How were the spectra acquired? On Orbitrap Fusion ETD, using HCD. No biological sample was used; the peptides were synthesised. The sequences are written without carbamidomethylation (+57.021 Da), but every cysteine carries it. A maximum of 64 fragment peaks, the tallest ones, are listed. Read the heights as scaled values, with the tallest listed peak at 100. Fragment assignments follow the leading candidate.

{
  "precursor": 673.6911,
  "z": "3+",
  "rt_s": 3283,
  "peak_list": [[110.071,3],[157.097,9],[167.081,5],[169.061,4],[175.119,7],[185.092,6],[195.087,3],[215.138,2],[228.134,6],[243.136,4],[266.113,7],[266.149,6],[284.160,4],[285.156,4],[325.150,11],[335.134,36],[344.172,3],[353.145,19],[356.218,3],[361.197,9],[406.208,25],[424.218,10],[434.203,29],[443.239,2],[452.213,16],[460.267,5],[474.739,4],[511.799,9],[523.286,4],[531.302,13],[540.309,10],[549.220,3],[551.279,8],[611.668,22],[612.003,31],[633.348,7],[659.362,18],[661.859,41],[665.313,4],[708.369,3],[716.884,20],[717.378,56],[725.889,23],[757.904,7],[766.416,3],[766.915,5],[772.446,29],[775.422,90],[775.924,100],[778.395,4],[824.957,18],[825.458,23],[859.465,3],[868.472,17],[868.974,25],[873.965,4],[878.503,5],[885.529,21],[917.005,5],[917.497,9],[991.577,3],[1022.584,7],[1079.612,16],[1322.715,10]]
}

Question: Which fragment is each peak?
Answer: y1 at 175.119, y2 at 361.197, y3 at 460.267, y4 at 531.302, y5 at 659.362, y6 at 772.446, y7 at 885.529, y8 at 1022.584, y8++ at 511.799, y9 at 1079.612, y9++ at 540.309, y10++ at 633.348, y11 at 1322.715, y11++ at 661.859, y12++ at 725.889, y13++ at 775.422, y14++ at 824.957, y15++ at 868.472, y16++ at 917.005, y16+++ at 611.668, y2-NH3 at 344.172, y3-NH3 at 443.239, y12-NH3++ at 717.378, y13-NH3++ at 766.915, y15-H2O++ at 859.465, b2-H2O at 169.061, b3-H2O at 266.113, b4-H2O at 353.145, b5-H2O at 452.213, b6-H2O at 551.279, int(PS-CO) at 157.097, int(PS-H2O) at 167.081, int(PS) at 185.092, int(GH) at 195.087, int(VQ) at 228.134, int(PSV-H2O) at 266.149, int(PSV) at 284.160, int(VQG) at 285.156, imm(H) at 110.071, y16+++ isotope at 612.003, y13++ isotope at 775.924, y14++ isotope at 825.458, y15++ isotope at 868.974, y16++ isotope at 917.497

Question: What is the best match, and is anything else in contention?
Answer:
  EGPSVVQGWGHLLQAVWR: very high, 99%